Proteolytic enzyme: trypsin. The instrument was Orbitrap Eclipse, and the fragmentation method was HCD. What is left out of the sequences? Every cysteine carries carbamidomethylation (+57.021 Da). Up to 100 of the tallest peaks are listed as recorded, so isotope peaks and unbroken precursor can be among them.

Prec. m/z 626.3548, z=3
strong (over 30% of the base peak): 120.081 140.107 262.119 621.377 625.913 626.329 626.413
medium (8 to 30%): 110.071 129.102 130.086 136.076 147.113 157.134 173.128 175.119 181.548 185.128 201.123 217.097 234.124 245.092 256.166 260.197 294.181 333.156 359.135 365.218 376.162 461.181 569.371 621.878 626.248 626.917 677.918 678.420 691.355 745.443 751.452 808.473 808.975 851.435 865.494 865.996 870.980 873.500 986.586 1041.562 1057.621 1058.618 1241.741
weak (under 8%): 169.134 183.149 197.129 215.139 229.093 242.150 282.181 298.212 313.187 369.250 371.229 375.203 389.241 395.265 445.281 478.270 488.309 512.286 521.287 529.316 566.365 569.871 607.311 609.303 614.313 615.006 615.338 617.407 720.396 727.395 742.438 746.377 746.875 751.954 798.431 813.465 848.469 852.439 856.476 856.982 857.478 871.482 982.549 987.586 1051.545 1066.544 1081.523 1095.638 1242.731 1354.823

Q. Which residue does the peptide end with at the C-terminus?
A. Residue: lysine (K).

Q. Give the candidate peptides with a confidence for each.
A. FNNFLK(+56.03)ALQEKVEIK - strong

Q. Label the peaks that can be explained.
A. 120.081 is imm(F), 262.119 is b2, 621.377 is y10^2, 677.918 is y11^2, 129.102 is y1-18, 1057.621 is y9, 808.473 is y13^2, 260.197 is y2, 808.975 is y13^2 13C, 157.134 is internal AL-28, 234.124 is a2, 147.113 is y1, 751.452 is y12^2, 245.092 is b2-17, 678.420 is y11^2 13C, 376.162 is b3, 1241.741 is y10, 986.586 is y8, 256.166 is internal K(+56.03)A, 865.494 is y14^2, 865.996 is y14^2 13C, 745.443 is y6, 621.878 is y10^2 13C, 185.128 is internal AL, 873.500 is y7, 1058.618 is y9 13C, 130.086 is y1-17, 359.135 is b3-17, 751.954 is y12^2 13C, 529.316 is y9^2, 242.150 is internal LQ, 298.212 is internal LK(+56.03), 369.250 is internal LK(+56.03)A, 1354.823 is y11, 987.586 is y8 13C, 371.229 is y3-18, 229.093 is internal NN, 488.309 is y4, 389.241 is y3, 445.281 is internal FLK(+56.03), 375.203 is internal NFL, 856.476 is y7-17, 313.187 is internal ALQ

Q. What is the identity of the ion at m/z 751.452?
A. The ion at m/z 751.452 is y12^2, corresponding to the last 12 residues (FLKALQEKVEIK), charge 2+.